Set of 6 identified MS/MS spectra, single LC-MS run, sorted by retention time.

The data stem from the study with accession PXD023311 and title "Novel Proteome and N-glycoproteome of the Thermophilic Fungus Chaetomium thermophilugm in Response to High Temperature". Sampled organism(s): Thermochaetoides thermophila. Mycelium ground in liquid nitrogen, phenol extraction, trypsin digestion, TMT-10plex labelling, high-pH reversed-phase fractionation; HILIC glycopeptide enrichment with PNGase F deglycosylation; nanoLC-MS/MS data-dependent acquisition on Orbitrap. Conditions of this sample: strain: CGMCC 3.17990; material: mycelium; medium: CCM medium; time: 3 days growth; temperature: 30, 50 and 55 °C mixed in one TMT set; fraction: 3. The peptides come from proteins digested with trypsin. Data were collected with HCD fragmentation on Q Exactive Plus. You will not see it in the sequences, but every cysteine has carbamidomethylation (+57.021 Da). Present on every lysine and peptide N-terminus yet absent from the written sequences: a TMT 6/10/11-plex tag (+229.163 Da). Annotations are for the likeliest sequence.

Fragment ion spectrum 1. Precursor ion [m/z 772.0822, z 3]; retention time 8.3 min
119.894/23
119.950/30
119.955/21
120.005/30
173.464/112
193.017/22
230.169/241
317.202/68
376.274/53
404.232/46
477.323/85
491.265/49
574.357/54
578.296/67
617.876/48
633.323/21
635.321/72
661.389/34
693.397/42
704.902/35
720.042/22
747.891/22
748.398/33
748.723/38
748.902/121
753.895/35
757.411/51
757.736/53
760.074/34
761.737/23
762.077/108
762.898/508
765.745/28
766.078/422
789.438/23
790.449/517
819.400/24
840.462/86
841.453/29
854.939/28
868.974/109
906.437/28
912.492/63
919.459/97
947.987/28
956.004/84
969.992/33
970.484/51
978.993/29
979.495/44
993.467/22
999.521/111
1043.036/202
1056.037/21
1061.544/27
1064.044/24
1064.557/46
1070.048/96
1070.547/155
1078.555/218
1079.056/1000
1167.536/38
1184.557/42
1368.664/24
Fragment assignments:
* 376.274 = y1
* 477.323 = y2
* 693.397 = y4
* 790.449 = y5
* 574.357 = y6++
* 617.876 = y7++
* 661.389 = y8++
* 704.902 = y9++
* 840.462 = y12++
* 868.974 = y13++
* 912.492 = y14++
* 956.004 = y15++
* 999.521 = y16++
* 317.202 = b1
* 404.232 = b2
* 491.265 = b3
* 578.296 = b4
* 635.321 = b5
* 819.400 = b7
* 906.437 = b8
* 993.467 = b9
* 1167.536 = b11
* 762.898 = b12++
* 854.939 = b14++
* 919.459 = b15++
* 969.992 = b16++
* 753.895 = b12-H2O++
* 766.078 = parent-H2O+++
* 230.169 = cleaved tag
Rank 1: SSSSGPSSSSSKPSETK
Reliability: very high
Formula: C87[13C]12H167N22[15N]3O37; Taxon: Chaetomium thermophilum; Residues the ladder does not order: P6-S7

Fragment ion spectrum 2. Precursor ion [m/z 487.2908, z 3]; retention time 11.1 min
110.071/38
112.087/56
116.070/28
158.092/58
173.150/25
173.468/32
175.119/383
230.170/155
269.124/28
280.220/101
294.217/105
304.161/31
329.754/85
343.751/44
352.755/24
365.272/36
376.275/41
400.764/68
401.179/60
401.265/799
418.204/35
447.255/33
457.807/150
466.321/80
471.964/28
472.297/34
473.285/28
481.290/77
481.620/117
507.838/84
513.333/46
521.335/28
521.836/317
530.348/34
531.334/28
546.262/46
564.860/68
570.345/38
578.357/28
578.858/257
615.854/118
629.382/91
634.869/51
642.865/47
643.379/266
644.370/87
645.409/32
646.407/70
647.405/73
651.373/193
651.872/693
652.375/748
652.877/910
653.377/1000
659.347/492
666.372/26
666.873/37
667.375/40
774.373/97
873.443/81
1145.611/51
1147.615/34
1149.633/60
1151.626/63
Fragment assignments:
* 175.119 = y1
* 304.161 = y2
* 418.204 = y3
* 546.262 = y4
* 659.347 = y5
* 774.373 = y6
* 873.443 = y7
* 294.217 = b1++
* 343.751 = b2++
* 401.265 = b3++
* 457.807 = b4++
* 521.836 = b5++
* 578.858 = b6++
* 643.379 = b7++
* 158.092 = y1-NH3
* 401.179 = y3-NH3
* 570.345 = b6-NH3++
* 634.869 = b7-NH3++
* 481.290 = parent-H2O+++
* 481.620 = parent-NH3+++
* 112.087 = imm R-NH3
* 230.170 = cleaved tag
Rank 1: KVDLQNER
Reliability: very high
Formula: C57[13C]8H112N16[15N]2O19; Taxon: Chaetomium thermophilum; Residues the ladder does not order: none

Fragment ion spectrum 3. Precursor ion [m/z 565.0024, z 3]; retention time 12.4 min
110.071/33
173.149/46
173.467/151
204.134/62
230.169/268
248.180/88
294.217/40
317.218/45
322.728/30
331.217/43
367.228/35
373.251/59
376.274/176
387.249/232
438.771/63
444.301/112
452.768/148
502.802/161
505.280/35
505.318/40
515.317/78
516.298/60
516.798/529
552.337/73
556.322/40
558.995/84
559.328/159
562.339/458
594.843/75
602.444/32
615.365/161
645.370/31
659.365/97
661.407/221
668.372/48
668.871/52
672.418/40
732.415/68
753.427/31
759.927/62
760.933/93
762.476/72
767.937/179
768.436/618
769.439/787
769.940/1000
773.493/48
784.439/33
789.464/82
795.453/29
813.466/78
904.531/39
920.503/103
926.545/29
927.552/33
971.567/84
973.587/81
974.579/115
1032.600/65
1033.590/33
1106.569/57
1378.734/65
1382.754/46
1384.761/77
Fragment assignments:
* 376.274 = y1
* 505.318 = y2
* 562.339 = y3
* 661.407 = y4
* 789.464 = y5
* 920.503 = y6
* 1106.569 = y8
* 294.217 = b1++
* 322.728 = b2++
* 773.493 = b3
* 387.249 = b3++
* 904.531 = b4
* 452.768 = b4++
* 516.798 = b5++
* 594.843 = b7++
* 659.365 = b8++
* 558.995 = parent-H2O+++
* 559.328 = parent-NH3+++
* 230.169 = cleaved tag
Rank 1: KGEMQVGEK
Reliability: very high
Formula: C65[13C]12H132N15[15N]3O21S; Taxon: Chaetomium thermophilum; Residues the ladder does not order: none

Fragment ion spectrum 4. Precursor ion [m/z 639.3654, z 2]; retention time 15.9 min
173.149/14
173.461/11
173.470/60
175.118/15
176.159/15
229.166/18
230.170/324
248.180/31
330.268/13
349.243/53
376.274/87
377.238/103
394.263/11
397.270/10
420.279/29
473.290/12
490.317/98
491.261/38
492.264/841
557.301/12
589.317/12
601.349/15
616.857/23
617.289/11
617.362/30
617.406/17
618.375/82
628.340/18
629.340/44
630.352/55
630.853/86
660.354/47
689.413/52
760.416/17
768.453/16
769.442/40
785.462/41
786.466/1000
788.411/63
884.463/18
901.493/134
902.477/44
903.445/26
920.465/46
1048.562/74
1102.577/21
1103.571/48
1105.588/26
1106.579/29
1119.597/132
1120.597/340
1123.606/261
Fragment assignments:
* 376.274 = y1
* 490.317 = y2
* 618.375 = y3
* 689.413 = y4
* 786.466 = y5
* 901.493 = y6
* 377.238 = b1
* 492.264 = b2
* 589.317 = b3
* 660.354 = b4
* 788.411 = b5
* 473.290 = y2-NH3
* 601.349 = y3-NH3
* 769.442 = y5-NH3
* 349.243 = a1
* 760.416 = a5
* 630.853 = parent-NH3++
* 230.170 = cleaved tag
Rank 1: FDPAQNK
Reliability: very high
Formula: C52[13C]8H94N12[15N]2O16; Taxon: Chaetomium thermophilum; Residues the ladder does not order: none

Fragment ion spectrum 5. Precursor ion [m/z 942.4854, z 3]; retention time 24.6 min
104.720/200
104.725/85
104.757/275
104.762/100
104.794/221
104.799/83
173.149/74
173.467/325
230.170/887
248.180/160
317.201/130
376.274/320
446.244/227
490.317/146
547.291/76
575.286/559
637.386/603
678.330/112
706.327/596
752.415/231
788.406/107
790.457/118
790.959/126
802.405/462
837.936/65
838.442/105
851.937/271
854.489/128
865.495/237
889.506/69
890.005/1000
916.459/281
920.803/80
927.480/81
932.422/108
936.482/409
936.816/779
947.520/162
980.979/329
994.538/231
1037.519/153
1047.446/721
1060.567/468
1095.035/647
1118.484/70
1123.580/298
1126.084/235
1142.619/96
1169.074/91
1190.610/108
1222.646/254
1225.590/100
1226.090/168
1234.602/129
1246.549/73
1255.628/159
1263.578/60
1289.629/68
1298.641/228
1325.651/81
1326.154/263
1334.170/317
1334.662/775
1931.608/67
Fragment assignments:
* 376.274 = y1
* 490.317 = y2
* 637.386 = y3
* 752.415 = y4
* 865.495 = y5
* 994.538 = y6
* 1123.580 = y7
* 1222.646 = y8
* 790.457 = y9++
* 854.489 = y10++
* 890.005 = y11++
* 947.520 = y12++
* 1060.567 = y14++
* 1126.084 = y15++
* 1190.610 = y16++
* 317.201 = b1
* 446.244 = b2
* 575.286 = b3
* 706.327 = b4
* 932.422 = b6
* 1047.446 = b7
* 1118.484 = b8
* 1246.549 = b9
* 802.405 = b10++
* 851.937 = b11++
* 916.459 = b12++
* 980.979 = b13++
* 1037.519 = b14++
* 1095.035 = b15++
* 1225.590 = b17++
* 547.291 = a3
* 678.330 = a4
* 936.482 = parent-H2O+++
* 936.816 = parent-NH3+++
* 230.170 = cleaved tag
* 790.959 = y9++ isotope
* 1226.090 = b17++ isotope
Rank 1: SEEMPEDAQKVEELDFNK
Reliability: very high
Formula: C114[13C]12H200N25[15N]3O42S; Taxon: Chaetomium thermophilum; Residues the ladder does not order: P5-E6

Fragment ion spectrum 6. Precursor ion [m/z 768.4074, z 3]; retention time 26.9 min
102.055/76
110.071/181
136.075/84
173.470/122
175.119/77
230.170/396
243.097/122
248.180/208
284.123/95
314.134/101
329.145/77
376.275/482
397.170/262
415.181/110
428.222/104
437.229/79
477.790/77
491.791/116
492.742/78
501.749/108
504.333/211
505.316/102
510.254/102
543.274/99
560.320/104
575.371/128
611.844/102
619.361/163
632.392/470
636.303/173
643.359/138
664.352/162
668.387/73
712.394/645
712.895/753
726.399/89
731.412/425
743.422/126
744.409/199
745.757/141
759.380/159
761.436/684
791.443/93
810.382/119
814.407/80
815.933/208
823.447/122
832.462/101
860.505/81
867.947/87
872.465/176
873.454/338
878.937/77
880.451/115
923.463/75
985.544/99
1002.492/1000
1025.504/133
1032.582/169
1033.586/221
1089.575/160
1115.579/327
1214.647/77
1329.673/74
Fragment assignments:
* 376.275 = y1
* 504.333 = y2
* 575.371 = y3
* 632.392 = y4
* 761.436 = y5
* 860.505 = y6
* 1089.575 = y8
* 923.463 = y15++
* 643.359 = b4
* 744.409 = b5
* 873.454 = b6
* 1002.492 = b7
* 1115.579 = b8
* 1214.647 = b9
* 1329.673 = b10
* 743.422 = y5-H2O
* 726.399 = b5-H2O
* 329.145 = VDN internal
* 102.055 = imm E
* 230.170 = cleaved tag
Rank 1: IDANTEEIVDNVEGAQK
Reliability: very high
Formula: C92[13C]8H165N23[15N]2O36; Taxon: Chaetomium thermophilum; Residues the ladder does not order: I1-D2, A3-N4